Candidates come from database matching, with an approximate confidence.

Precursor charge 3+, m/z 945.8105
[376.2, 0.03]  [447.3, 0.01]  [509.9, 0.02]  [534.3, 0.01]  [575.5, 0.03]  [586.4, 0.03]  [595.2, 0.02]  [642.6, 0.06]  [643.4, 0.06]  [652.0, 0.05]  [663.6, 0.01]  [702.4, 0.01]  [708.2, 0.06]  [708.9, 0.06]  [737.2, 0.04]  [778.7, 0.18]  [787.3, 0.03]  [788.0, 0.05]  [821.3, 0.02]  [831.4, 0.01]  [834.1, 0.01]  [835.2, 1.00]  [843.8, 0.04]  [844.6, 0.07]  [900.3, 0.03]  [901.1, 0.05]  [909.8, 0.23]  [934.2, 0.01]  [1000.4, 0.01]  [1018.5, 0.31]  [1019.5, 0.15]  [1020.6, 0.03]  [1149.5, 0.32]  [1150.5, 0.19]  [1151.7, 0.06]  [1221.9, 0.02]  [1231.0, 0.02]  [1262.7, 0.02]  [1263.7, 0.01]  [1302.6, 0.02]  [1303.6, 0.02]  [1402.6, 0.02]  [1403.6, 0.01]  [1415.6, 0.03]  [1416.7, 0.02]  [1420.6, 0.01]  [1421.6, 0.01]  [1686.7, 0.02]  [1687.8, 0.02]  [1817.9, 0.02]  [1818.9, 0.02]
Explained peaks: 376.2 y1 +K[TMT6plex] | 1018.5 y7 | 509.9 y7++ | 1149.5 y8 +M | 575.5 y8++ | 1262.7 y9 +I | 1420.6 y11 +GT | 831.4 b5 | 1302.6 b9 | 652.0 b9++ | 1415.6 b10 +L | 708.2 b10++ | 737.2 b11++ +G | 787.3 b12++ +T | 1686.7 b13 +I | 843.8 b13++ | 1817.9 b14 +M | 909.8 b14++ | 778.7 b12-H2O++ | 835.2 b13-H2O++ | 900.3 b14-H2O++ | 1019.5 y7 13C | 1150.5 y8 13C | 1263.7 y9 13C | 1303.6 b9 13C | 1416.7 b10 13C | 1421.6 y11 13C | 1687.8 b13 13C | 1818.9 b14 13C
Best match: [TMT6plex]-N[Deamidated]DIEEQETLLGTIMPEEESAK[TMT6plex]
Est. probability: 0.90
Other possibilities: nothing close
Elemental formula: C115[13C]8H201N25[15N]2O46S
Calculated monoisotopic mass: 2834.4149 Da
Mass error: -1.8 ppm
Cleavages seen: 8 of 20
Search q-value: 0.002
Observed mass: 2834.410 Da
Residues whose order the peaks leave open: N1-E5, Q6-L9, P15-A20

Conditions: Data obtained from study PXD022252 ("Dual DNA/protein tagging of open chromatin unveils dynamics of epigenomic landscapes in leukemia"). Species of origin: Homo sapiens. Sample conditions: material: nuclear lysate; extract: streptavidin enrichment of biotin-tagged chromatin proteins. Digested with trypsin. Note that the data were acquired on LTQ Orbitrap with CID fragmentation. Low-resolution MS/MS; allow 0.5 m/z on fragment masses.